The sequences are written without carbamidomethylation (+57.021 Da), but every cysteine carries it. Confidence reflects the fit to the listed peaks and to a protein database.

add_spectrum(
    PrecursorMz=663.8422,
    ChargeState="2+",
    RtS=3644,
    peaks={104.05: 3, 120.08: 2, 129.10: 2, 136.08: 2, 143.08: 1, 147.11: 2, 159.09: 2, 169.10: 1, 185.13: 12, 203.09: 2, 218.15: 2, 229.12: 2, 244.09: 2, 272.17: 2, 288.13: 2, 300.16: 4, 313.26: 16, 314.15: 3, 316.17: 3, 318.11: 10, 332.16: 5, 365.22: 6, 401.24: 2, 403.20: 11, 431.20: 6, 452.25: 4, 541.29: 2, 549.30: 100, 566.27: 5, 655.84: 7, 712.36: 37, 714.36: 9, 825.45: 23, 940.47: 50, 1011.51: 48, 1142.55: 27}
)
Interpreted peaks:
* 104.05 = imm(M)
* 120.08 = imm(F)
* 129.10 = y1-H2O
* 136.08 = imm(Y)
* 147.11 = y1
* 185.13 = b2
* 203.09 = int MA
* 218.15 = y2
* 229.12 = int DL
* 300.16 = int ADL
* 314.15 = int PSF-H2O
* 316.17 = b3
* 318.11 = int MAD
* 332.16 = int PSF
* 365.22 = y3
* 403.20 = int PSFA
* 431.20 = int IMAD
* 452.25 = y4
* 549.30 = y5
* 712.36 = y6
* 825.45 = y7
* 940.47 = y8
* 1011.51 = y9
* 1142.55 = y10
Candidates, best first:
  AIMADLYPSFAK (prob. 99%)
Matched intensity: 88%; Bond coverage: 10 of 11; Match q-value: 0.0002; Organism: Chlamydomonas reinhardtii; Residues the ladder does not order: A1-I2

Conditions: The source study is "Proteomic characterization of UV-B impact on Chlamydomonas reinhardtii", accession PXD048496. Derived from Chlamydomonas reinhardtii. Cells disrupted with glass beads; membrane-enriched pellet solubilized in SDS/Laemmli, stacked in NuPAGE gel, in-gel trypsin digestion; nanoLC-MS/MS on a C18 column with 120-min gradient, Q Exactive HF, label-free. For digestion, trypsin was used. Instrument = Q Exactive HF.